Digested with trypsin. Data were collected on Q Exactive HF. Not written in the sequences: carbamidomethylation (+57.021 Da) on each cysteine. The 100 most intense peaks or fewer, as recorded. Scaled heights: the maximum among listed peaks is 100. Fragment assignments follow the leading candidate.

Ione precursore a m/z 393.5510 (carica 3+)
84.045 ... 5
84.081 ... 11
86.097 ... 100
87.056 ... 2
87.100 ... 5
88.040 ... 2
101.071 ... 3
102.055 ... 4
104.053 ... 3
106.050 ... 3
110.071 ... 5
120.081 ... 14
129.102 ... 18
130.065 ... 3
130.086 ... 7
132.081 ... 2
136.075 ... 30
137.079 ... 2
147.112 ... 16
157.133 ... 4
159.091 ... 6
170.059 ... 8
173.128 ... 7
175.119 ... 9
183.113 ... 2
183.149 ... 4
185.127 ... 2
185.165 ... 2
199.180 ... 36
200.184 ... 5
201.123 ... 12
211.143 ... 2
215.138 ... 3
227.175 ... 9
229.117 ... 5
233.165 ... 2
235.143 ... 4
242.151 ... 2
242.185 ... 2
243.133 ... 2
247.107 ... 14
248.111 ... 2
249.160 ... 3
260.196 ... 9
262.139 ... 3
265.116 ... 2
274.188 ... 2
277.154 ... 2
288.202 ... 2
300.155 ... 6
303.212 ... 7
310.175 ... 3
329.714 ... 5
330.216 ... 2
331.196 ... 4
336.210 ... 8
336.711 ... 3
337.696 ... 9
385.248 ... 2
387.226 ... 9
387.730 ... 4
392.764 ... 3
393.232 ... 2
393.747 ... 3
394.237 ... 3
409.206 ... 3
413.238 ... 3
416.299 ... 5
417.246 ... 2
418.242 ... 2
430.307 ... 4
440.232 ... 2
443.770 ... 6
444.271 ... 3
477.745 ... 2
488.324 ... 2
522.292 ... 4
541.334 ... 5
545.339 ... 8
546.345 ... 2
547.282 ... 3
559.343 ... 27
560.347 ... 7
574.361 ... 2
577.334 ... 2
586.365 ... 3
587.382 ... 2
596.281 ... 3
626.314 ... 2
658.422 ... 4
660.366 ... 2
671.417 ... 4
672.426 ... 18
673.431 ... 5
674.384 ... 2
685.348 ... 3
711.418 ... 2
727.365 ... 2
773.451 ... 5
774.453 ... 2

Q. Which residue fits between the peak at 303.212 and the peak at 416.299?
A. The gap equals 113.087 and corresponds to leucine or isoleucine (L/I), which has a residue mass of 113.084.

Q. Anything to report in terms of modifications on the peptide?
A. None to report.

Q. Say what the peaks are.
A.
147.112 → y(1) +K
303.212 → y(2) +R
416.299 → y(3) +I
545.339 → y(4) +E
658.422 → y(5) +L
329.714 → y(5)++
773.451 → y(6) +D
387.226 → y(6)++
443.770 → y(7)++ +L
129.102 → y(1)-H2O
130.086 → y(1)-NH3
102.055 → a(1)
265.116 → a(2)
84.045 → imm E-H2O
84.081 → imm K-NH3
86.097 → imm L/I
88.040 → imm D
136.075 → imm Y
87.100 → imm L/I isotope
137.079 → imm Y isotope
330.216 → y(5)++ isotope
387.730 → y(6)++ isotope
444.271 → y(7)++ isotope
546.345 → y(4) isotope
774.453 → y(6) isotope

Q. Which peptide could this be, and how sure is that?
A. EYLDLEIRK
Assignment confidence: confident, 99%

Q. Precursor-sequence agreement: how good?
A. A theoretical m/z of 393.5520 puts the error at -2.6 ppm.